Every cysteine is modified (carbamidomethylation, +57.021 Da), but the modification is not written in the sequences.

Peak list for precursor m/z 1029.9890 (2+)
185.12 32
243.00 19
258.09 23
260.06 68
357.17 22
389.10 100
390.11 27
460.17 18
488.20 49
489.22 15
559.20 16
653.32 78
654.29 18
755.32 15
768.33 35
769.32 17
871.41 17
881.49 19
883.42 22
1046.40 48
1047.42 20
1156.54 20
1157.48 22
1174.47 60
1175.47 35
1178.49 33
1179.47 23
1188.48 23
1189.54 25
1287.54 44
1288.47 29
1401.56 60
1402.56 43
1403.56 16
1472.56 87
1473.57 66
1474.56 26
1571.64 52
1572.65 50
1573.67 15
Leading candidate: MQEVVANLQYDDGSGMK(+8.01)R(+10.01)
Chance of being right: 99%
Runners-up: none
Share of listed intensity explained: 83%
Cleavages seen: 12 of 17
Species: Homo sapiens
Precursor neutral mass: 2057.963 Da
Stretches of unproven order: M1-Q2, G13-K17
Peak identities:
185.12 32 y_1+
243.00 19 b_2-NH3+
258.09 23 n/a
260.06 68 b_2+
357.17 22 n/a
389.10 100 b_3+
390.11 27 b_3+ 13C
460.17 18 a_4+
488.20 49 b_4+
489.22 15 b_4+ 13C
559.20 16 a_5+
653.32 78 y_6+
654.29 18 y_6+ 13C
755.32 15 b_7-NH3+
768.33 35 y_7+
769.32 17 y_7+ 13C
871.41 17 n/a
881.49 19 n/a
883.42 22 y_8+
1046.40 48 y_9+
1047.42 20 y_9+ 13C
1156.54 20 y_10-H2O+
1157.48 22 y_10-NH3+
1174.47 60 y_10+
1175.47 35 y_10+ 13C
1178.49 33 n/a
1179.47 23 n/a
1188.48 23 n/a
1189.54 25 n/a
1287.54 44 y_11+
1288.47 29 y_11+ 13C
1401.56 60 y_12+
1402.56 43 y_12+ 13C
1403.56 16 n/a
1472.56 87 y_13+
1473.57 66 y_13+ 13C
1474.56 26 n/a
1571.64 52 y_14+
1572.65 50 y_14+ 13C
1573.67 15 n/a

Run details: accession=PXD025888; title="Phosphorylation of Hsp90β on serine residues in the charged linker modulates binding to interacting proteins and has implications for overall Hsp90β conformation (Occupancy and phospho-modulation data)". Sample origin: Homo sapiens. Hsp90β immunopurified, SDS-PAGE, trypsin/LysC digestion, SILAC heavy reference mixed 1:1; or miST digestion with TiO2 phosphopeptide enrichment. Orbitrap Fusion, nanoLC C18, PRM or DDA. Acquisition was done on Orbitrap Fusion. Fragments were measured at unit resolution, so match them within 0.5 m/z.